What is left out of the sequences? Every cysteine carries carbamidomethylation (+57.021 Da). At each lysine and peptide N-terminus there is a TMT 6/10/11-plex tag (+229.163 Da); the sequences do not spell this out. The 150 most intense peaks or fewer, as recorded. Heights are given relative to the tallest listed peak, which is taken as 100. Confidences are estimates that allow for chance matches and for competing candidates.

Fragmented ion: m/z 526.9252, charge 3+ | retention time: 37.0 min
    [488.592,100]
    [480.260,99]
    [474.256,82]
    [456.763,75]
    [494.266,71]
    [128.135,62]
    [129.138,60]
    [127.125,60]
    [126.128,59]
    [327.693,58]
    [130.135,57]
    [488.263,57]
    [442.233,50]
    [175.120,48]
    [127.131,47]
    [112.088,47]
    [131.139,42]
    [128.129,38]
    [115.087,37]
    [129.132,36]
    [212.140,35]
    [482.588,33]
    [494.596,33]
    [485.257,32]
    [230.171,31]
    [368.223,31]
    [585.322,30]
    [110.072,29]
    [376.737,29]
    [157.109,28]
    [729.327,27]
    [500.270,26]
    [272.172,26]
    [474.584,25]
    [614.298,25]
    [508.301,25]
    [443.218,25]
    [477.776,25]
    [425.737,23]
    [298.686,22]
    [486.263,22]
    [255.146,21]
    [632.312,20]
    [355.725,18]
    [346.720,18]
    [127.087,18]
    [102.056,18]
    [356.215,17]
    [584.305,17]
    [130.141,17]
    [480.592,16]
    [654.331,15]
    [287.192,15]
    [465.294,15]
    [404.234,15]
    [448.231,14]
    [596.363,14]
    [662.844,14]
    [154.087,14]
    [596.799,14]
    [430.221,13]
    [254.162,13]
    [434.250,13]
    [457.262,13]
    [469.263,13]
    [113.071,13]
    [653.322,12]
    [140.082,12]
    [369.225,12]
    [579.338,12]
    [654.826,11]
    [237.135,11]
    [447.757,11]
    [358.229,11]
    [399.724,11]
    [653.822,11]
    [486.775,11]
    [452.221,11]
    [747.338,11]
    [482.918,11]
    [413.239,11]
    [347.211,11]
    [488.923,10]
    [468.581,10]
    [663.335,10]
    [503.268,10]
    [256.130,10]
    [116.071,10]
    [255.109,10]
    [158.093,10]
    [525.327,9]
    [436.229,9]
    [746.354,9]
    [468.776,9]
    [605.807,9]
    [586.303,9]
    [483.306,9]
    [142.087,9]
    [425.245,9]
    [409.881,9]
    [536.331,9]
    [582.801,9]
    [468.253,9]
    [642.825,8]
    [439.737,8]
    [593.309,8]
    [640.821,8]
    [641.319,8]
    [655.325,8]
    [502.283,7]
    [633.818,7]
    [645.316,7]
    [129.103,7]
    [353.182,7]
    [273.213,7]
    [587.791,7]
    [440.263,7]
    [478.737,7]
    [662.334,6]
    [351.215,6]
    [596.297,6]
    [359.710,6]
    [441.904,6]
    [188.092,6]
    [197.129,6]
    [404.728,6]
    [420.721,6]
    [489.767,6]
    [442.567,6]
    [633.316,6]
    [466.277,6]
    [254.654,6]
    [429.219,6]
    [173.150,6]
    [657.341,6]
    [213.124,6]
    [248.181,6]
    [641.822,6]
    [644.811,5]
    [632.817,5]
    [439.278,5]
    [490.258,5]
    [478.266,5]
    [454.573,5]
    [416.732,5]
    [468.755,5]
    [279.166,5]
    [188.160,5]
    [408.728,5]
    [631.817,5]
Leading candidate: GS[Phospho]EEDRAPRPR
Probability correct: 0.99
Also possible: none close
Modifications: phosphorylation on S2
Intensity explained: 42%
Observed mass: 1577.754 Da
Order not fixed by the main ion series: S2-E4, A7-R9
Peak assignments:
102.06: Imm-E
112.09: Imm-R-NH3
126.13: reporter
127.13: reporter
127.13: reporter
128.13: reporter
128.14: reporter
129.13: reporter
129.14: reporter
130.14: reporter
130.14: reporter
131.14: reporter
157.11: y1-H2O
158.09: y1-NH3
175.12: y1
230.17: cleaved tag
254.16: y2-H2O
254.65: y4-NH3++
255.15: y2-NH3
272.17: y2
287.19: b1
298.69: y5++
351.22: int PRP
356.22: b2-H3PO4
368.22: y6-NH3++
376.74: y6++
425.25: y7-H2O++
425.74: y7-NH3++
434.25: y7++
443.22: b6-H3PO4++
478.74: b7-H3PO4++
485.26: b3-H3PO4
486.26: b3-H3PO4 isotope
489.77: y8-H2O++
490.26: y8-NH3++
494.27: parent-H3PO4+++
494.60: parent-H3PO4+++ isotope
508.30: y4-NH3
579.34: y5-NH3
596.36: y5
614.30: b4-H3PO4
729.33: b5-H3PO4

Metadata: Species of origin: Mus musculus. Urea lysis, trypsin digestion, TMT 6/10-plex labelling, pTyr IP plus IMAC, pSer/pThr motif IP, high-pH fractionation, Fe-NTA; nanoLC-MS/MS on Q Exactive Plus/HF-X Orbitrap, HCD. Conditions of this sample: method: TMT labelled, phosphopeptide enrichment, LC-MS/MS. The peptides come from proteins digested with trypsin. Fragmentation: HCD.